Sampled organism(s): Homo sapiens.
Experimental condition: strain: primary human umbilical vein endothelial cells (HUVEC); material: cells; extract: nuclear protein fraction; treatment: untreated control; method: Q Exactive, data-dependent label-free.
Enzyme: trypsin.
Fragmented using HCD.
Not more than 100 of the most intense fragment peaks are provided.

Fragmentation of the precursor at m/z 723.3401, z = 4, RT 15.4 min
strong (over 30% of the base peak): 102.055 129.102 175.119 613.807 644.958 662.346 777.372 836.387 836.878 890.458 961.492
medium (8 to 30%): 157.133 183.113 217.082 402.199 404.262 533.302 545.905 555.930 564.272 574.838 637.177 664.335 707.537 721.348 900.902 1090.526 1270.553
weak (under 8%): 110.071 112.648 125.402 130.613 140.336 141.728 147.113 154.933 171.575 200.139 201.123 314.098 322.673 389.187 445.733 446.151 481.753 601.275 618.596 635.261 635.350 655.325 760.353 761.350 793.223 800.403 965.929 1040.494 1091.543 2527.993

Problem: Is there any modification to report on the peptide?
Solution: Yes, it carries deamidation on N4.

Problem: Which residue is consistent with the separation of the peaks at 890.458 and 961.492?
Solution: A residue mass of 71.037, that of alanine (A), matches the observed gap of 71.034.

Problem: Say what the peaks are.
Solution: y1 = 175.119, y3 = 404.262, y4 = 533.302, y5 = 662.346, y6 = 777.372, y6^2 = 389.187, y7 = 890.458, y7^2 = 445.733, y8 = 961.492, y9 = 1090.526, b2 = 200.139, b4 = 402.199, b8 = 800.403, b11^2 = 564.272, b12^2 = 613.807, b13^2 = 664.335, b14^2 = 721.348, b16^2 = 836.387, b17^2 = 900.902, y5-18^2 = 322.673, y6-17 = 760.353, b2-17 = 183.113, b13-18^2 = 655.325, internal TV = 201.123, internal TNDD = 446.151, immonium E = 102.055

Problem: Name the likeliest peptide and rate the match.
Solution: {"KASN(deam)GNARPETVTNDDEEALDEETKR": "95%"}

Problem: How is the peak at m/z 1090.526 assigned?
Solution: m/z 1090.526: y9, the last 9 residues (EALDEETKR), charge 1+.

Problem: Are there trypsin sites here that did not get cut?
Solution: Cleavage was missed after K1 and K25, for a total of 2.